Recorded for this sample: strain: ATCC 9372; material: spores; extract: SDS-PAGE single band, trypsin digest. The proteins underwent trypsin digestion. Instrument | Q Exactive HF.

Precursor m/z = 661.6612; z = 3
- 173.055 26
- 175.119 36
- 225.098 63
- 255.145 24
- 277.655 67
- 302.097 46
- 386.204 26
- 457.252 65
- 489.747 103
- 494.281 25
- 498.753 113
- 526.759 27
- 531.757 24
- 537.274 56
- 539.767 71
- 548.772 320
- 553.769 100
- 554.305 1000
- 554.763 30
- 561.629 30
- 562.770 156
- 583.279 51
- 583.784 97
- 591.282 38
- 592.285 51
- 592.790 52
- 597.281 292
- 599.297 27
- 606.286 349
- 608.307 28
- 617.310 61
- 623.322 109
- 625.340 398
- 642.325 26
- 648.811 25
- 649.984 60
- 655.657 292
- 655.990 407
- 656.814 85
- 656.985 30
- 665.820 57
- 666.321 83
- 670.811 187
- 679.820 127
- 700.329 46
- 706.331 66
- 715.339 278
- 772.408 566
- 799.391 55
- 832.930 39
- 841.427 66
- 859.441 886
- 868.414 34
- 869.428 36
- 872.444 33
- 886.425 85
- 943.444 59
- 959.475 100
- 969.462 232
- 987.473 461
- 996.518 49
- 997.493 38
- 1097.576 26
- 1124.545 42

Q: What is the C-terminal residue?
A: It is arginine (R).

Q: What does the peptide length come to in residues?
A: Residue count: 19.

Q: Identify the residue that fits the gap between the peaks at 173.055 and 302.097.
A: Taking the difference yields 129.042, in agreement with glutamate (E), residue mass 129.043.

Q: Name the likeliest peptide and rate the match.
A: DGELREVSTHSFAPGAGPR (confidence 0.99)

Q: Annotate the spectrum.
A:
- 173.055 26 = b2
- 175.119 36 = y1
- 225.098 63 = internal HS
- 255.145 24 = y2-NH3
- 277.655 67 = y6²⁺
- 302.097 46 = b3
- 386.204 26 = unassigned
- 457.252 65 = y5
- 489.747 103 = y10-H2O²⁺
- 494.281 25 = unassigned
- 498.753 113 = y10²⁺
- 526.759 27 = unassigned
- 531.757 24 = unassigned
- 537.274 56 = y6-NH3
- 539.767 71 = unassigned
- 548.772 320 = unassigned
- 553.769 100 = b10-H2O²⁺
- 554.305 1000 = y6
- 554.763 30 = unassigned
- 561.629 30 = unassigned
- 562.770 156 = b10²⁺
- 583.279 51 = unassigned
- 583.784 97 = y12-H2O²⁺
- 591.282 38 = unassigned
- 592.285 51 = unassigned
- 592.790 52 = y12²⁺
- 597.281 292 = b11-H2O²⁺
- 599.297 27 = unassigned
- 606.286 349 = b11²⁺
- 608.307 28 = y7-NH3
- 617.310 61 = unassigned
- 623.322 109 = y18³⁺
- 625.340 398 = y7
- 642.325 26 = y13²⁺
- 648.811 25 = unassigned
- 649.984 60 = unassigned
- 655.657 292 = prec-H2O³⁺
- 655.990 407 = prec-NH3³⁺
- 656.814 85 = unassigned
- 656.985 30 = unassigned
- 665.820 57 = unassigned
- 666.321 83 = unassigned
- 670.811 187 = b12-H2O²⁺
- 679.820 127 = b12²⁺
- 700.329 46 = b6
- 706.331 66 = b13-H2O²⁺
- 715.339 278 = b13²⁺
- 772.408 566 = y8
- 799.391 55 = b7
- 832.930 39 = y16-NH3²⁺
- 841.427 66 = unassigned
- 859.441 886 = y9
- 868.414 34 = b8-H2O
- 869.428 36 = unassigned
- 872.444 33 = unassigned
- 886.425 85 = b8
- 943.444 59 = unassigned
- 959.475 100 = a9
- 969.462 232 = b9-H2O
- 987.473 461 = b9
- 996.518 49 = unassigned
- 997.493 38 = unassigned
- 1097.576 26 = unassigned
- 1124.545 42 = unassigned